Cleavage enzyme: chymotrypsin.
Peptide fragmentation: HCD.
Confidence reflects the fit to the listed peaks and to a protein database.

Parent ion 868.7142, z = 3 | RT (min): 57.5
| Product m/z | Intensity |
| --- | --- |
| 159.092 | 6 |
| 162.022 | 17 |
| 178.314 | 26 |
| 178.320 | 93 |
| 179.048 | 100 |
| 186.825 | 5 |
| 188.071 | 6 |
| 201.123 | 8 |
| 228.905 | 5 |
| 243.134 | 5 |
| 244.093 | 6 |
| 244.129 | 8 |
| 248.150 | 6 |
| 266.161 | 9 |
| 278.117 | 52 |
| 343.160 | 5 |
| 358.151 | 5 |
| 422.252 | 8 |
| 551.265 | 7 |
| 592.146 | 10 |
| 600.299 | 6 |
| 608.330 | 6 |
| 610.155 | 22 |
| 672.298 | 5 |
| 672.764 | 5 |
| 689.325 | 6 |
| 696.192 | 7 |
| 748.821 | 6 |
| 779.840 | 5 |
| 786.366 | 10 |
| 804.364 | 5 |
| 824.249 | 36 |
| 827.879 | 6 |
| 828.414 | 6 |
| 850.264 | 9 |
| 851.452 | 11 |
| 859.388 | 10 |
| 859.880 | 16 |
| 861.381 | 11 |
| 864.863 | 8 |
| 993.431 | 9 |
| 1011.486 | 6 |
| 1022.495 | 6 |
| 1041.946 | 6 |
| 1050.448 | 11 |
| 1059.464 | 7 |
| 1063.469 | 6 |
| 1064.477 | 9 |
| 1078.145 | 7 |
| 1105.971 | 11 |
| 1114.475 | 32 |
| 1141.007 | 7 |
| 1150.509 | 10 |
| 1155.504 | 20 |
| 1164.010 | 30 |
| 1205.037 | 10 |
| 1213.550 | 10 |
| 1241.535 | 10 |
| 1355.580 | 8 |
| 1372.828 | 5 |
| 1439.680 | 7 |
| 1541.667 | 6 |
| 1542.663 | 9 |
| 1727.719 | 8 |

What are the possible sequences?
HKGVWGSVC(+57.02)DDNWGEKEDQVVC(+57.02)
Chance of being right: 99%

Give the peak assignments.
* 179.048 = y1
* 278.117 = y2
* 1114.475 = b19++
* 1164.010 = b20++
* 1155.504 = b20-NH3++
* 1050.448 = b18++
* 851.452 = b8
* 1105.971 = b19-NH3++
* 1205.037 = b21-NH3++
* 1213.550 = b21++
* 1241.535 = b11
* 266.161 = b2
* 1542.663 = b13 iso1
* 1727.719 = b15
* 1355.580 = b12
* 422.252 = b4
* 244.129 = GSV internal
* 159.092 = W immonium
* 1063.469 = y9
* 1541.667 = b13
* 608.330 = b5
* 248.150 = b2-H2O
* 1011.486 = b9
* 244.093 = DQ internal
* 358.151 = NWG internal
* 343.160 = DQV internal

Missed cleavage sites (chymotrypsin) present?
2, located after W5 and W13.

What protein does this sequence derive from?
CD5 antigen-like (CD5L, O43866), residues 261 to 282.